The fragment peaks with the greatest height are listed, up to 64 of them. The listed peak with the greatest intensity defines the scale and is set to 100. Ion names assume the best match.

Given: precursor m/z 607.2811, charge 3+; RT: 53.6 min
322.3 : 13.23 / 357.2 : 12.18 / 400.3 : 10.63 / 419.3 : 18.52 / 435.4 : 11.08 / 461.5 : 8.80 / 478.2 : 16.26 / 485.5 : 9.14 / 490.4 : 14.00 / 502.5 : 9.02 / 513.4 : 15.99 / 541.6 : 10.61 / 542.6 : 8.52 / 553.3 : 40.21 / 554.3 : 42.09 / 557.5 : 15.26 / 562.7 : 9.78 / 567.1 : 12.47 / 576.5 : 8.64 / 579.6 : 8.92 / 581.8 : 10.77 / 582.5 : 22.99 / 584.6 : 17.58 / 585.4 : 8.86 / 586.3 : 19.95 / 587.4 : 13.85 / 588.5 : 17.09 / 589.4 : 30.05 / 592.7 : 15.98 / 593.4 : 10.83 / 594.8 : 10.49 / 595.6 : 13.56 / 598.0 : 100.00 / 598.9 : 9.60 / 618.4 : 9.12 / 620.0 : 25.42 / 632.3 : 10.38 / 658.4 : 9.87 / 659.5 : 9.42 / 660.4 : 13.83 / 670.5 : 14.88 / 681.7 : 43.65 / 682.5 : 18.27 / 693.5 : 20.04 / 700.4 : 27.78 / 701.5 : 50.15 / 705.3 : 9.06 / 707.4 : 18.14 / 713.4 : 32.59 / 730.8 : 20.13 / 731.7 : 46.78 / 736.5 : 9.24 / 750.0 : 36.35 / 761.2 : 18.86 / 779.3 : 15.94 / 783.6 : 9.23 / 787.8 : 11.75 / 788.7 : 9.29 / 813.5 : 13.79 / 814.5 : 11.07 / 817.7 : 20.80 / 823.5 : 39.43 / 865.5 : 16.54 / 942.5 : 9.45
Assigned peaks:
y2+ 322.3
y3+ 435.4
y4+ 582.5
y5+ 713.4
y8++ 478.2
y12++ 701.5
b3+ 419.3
b6+ 736.5
b7+ 865.5
b9++ 490.4
b10++ 554.3
b11++ 620.0
b12++ 693.5
b13++ 750.0
b14++ or y6-H2O+ 823.5
Ranked matches:
1. DFRPGYEGGQMM[+15.9949]LFR: 0.95
Calculated monoisotopic mass: 1818.8182 Da
Bond coverage: 8 of 14
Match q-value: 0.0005
Stretches of unproven order: D1-R3, P4-Y6, F14-R15

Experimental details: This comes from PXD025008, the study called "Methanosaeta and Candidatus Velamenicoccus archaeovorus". Experimental condition: run type: fraction series; organism: Methanosaeta and Candidatus Velamenicoccus archaeovorus (enrichment culture); material: cells; medium: methanogenic medium with limonene as carbon source; fraction: gel slice 10. Protease for the digest: trypsin. Fragmentation was carried out by CID, with LTQ Orbitrap Velos as the instrument. Fragments were measured at unit resolution, so match them within 0.5 m/z.